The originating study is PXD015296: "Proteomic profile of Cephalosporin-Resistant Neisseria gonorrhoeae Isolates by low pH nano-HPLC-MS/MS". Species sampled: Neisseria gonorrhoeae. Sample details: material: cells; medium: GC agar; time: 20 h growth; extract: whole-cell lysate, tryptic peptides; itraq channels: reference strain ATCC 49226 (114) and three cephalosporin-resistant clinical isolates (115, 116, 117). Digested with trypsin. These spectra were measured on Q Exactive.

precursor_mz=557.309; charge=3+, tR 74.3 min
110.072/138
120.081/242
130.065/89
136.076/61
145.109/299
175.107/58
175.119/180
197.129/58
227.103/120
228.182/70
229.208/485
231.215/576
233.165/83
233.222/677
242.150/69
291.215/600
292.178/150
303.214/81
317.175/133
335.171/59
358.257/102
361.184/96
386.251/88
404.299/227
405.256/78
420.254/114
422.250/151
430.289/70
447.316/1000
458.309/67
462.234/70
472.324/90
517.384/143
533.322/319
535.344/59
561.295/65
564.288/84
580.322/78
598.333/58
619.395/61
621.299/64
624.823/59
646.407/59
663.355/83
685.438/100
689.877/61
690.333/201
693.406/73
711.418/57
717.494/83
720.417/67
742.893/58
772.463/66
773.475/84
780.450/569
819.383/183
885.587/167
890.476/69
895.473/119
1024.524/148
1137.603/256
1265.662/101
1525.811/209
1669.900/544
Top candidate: [iTRAQ4plex]-FLQLEN[Deamidated]AFDK[iTRAQ4plex]R
Confidence: secure
Calculated mass: 1668.9079 Da
Protein match: DNA-directed RNA polymerase subunit beta (rpoB, Q5F5R5)
Protein positions: 38-48
Measured neutral mass: 1668.905 Da
Order not shown by the fragments: A7-D9
Explained peaks:
110.072/138 [unassigned]
120.081/242 [imm. F]
130.065/89 [unassigned]
136.076/61 [unassigned]
145.109/299 [intact tag]
175.107/58 [unassigned]
175.119/180 [y1]
197.129/58 [unassigned]
227.103/120 [unassigned]
228.182/70 [unassigned]
229.208/485 [unassigned]
231.215/576 [unassigned]
233.165/83 [unassigned]
233.222/677 [unassigned]
242.150/69 [unassigned]
291.215/600 [unassigned]
292.178/150 [b1]
303.214/81 [unassigned]
317.175/133 [unassigned]
335.171/59 [unassigned]
358.257/102 [unassigned]
361.184/96 [unassigned]
386.251/88 [unassigned]
404.299/227 [unassigned]
405.256/78 [unassigned]
420.254/114 [unassigned]
422.250/151 [unassigned]
430.289/70 [y2-NH3]
447.316/1000 [y2]
458.309/67 [unassigned]
462.234/70 [unassigned]
472.324/90 [unassigned]
517.384/143 [unassigned]
533.322/319 [b3]
535.344/59 [unassigned]
561.295/65 [unassigned]
564.288/84 [unassigned]
580.322/78 [unassigned]
598.333/58 [unassigned]
619.395/61 [unassigned]
621.299/64 [unassigned]
624.823/59 [y9-NH3++]
646.407/59 [b4]
663.355/83 [unassigned]
685.438/100 [unassigned]
689.877/61 [y10++]
690.333/201 [unassigned]
693.406/73 [unassigned]
711.418/57 [unassigned]
717.494/83 [unassigned]
720.417/67 [unassigned]
742.893/58 [unassigned]
772.463/66 [unassigned]
773.475/84 [unassigned]
780.450/569 [y5]
819.383/183 [unassigned]
885.587/167 [unassigned]
890.476/69 [b6]
895.473/119 [y6]
1024.524/148 [y7]
1137.603/256 [y8]
1265.662/101 [y9]
1525.811/209 [unassigned]
1669.900/544 [unassigned]